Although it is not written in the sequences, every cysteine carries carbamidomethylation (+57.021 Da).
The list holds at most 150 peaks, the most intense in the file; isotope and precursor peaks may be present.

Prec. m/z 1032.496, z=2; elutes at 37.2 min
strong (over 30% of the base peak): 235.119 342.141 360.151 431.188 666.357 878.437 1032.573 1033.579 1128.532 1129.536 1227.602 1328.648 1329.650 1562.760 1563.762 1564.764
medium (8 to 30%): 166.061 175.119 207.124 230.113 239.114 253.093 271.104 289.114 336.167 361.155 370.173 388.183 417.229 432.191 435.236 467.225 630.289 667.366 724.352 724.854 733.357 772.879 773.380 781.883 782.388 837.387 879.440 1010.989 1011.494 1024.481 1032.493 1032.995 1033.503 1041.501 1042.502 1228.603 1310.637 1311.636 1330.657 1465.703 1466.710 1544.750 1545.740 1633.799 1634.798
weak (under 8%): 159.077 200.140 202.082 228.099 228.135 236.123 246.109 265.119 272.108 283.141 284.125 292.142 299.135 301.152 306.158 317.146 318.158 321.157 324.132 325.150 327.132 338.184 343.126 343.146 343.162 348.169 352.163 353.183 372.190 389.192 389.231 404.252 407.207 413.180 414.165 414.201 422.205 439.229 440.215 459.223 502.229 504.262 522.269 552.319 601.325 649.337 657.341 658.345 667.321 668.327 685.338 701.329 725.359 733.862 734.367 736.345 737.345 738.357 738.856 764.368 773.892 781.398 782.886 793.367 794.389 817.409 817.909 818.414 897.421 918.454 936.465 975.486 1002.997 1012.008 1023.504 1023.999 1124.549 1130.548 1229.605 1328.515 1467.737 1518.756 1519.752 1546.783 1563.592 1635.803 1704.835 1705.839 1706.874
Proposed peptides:
  (carb)-ASSAAAPHTVSYPDNLTYR, very high
PTMs: carbamylation on the N-terminus
Chemical formula: C89H134N26O31
Share of listed intensity explained: 80%
Protein's organism: Homo sapiens
Order not shown by the fragments: A1-S2, P13-D14
Fragment ions:
175.119 → y1
338.184 → y2
439.229 → y3
552.319 → y4
666.357 → y5
878.437 → y7
1041.501 → y8
1128.532 → y9
1227.602 → y10
1328.648 → y11
1465.703 → y12
733.357 → y12^2
1562.760 → y13
781.883 → y13^2
1633.799 → y14
817.409 → y14^2
1704.835 → y15
202.082 → b2
289.114 → b3
360.151 → b4
431.188 → b5
502.229 → b6
736.345 → b8
837.387 → b9
321.157 → y2-NH3
422.205 → y3-NH3
649.337 → y5-NH3
1024.481 → y8-NH3
1310.637 → y11-H2O
724.352 → y12-H2O^2
1544.750 → y13-H2O
772.879 → y13-H2O^2
271.104 → b3-H2O
342.141 → b4-H2O
413.180 → b5-H2O
1032.493 → parent^2
159.077 → internal-SA
200.140 → internal-NL-CO
207.124 → internal-PH-CO
228.099 → internal-SSA-H2O
228.135 → internal-NL
230.113 → internal-SAA
235.119 → internal-PH
239.114 → internal-HT
246.109 → internal-SSA
265.119 → internal-TY
301.152 → internal-SAAA
306.158 → internal-APH
317.146 → internal-SSAA
318.158 → internal-PHT-H2O
327.132 → internal-PDN
336.167 → internal-PHT
343.162 → internal-DNL
407.207 → internal-APHT
435.236 → internal-PHTV
440.215 → internal-PDNL
522.269 → internal-PHTVS
236.123 → internal-PH iso1
272.108 → b3-H2O iso1
343.146 → b4-H2O iso1
361.155 → b4 iso1
432.191 → b5 iso1
667.366 → y5 iso1
724.854 → y12-H2O^2 iso1
725.359 → y12-H2O^2 iso2
733.862 → y12^2 iso1
734.367 → y12^2 iso2
737.345 → b8 iso1
773.380 → y13-H2O^2 iso1
782.388 → y13^2 iso1
782.886 → y13^2 iso2
817.909 → y14^2 iso1
818.414 → y14^2 iso2
879.440 → y7 iso1
1032.995 → parent^2 iso1
1033.503 → parent^2 iso2
1042.502 → y8 iso1
1129.536 → y9 iso1
1130.548 → y9 iso2
1228.603 → y10 iso1
1229.605 → y10 iso2
1311.636 → y11-H2O iso1
1329.650 → y11 iso1
1330.657 → y11 iso2
1466.710 → y12 iso1
1545.740 → y13-H2O iso1
1563.762 → y13 iso1
1564.764 → y13 iso2
1634.798 → y14 iso1
1635.803 → y14 iso2
1705.839 → y15 iso1

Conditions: The sample is from Homo sapiens. Recorded for this sample: clinical group: histologically normal; time: adult; material: monocytes; extract: basic reversed-phase peptide fractionation; method: basic reversed-phase fractionation, LTQ Orbitrap Elite; fraction: 02. Cleavage enzyme: trypsin. Fragmentation was done with HCD.